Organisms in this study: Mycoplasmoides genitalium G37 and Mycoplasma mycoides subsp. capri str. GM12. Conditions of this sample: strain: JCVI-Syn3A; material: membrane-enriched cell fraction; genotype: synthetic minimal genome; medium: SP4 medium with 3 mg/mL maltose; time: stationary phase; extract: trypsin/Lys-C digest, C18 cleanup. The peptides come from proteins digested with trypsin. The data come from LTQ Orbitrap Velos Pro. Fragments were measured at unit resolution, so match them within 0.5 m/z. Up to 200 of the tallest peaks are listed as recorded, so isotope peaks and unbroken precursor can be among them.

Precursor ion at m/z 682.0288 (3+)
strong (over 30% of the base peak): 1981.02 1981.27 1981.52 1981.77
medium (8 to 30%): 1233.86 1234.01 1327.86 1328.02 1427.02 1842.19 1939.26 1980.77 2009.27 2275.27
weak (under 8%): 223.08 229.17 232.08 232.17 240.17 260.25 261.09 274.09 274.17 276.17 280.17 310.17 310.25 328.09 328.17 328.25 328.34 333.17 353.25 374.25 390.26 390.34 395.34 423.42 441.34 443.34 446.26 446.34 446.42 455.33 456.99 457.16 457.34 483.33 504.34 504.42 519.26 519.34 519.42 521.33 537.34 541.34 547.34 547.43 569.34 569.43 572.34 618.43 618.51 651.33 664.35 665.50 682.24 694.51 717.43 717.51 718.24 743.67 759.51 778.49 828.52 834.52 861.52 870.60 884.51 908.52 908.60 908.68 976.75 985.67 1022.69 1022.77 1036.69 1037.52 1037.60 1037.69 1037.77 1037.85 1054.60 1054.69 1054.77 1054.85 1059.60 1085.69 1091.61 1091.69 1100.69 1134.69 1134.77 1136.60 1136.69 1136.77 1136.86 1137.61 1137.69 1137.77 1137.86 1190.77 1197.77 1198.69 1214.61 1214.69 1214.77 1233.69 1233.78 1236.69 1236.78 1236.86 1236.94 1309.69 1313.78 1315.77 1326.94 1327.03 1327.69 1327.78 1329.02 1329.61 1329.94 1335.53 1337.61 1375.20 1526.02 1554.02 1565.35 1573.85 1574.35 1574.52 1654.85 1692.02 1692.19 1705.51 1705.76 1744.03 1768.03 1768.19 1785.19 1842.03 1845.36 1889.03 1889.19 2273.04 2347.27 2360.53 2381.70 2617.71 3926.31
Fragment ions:
519.34: y4
618.43: y5
717.51: y6
1054.69: b9
1327.86: b12
664.35: b12 2+
1427.02: b13
1526.02: b14
1654.85: b15
1842.19: a17
ID: ETLIAHYIISGEVVENTR (30%)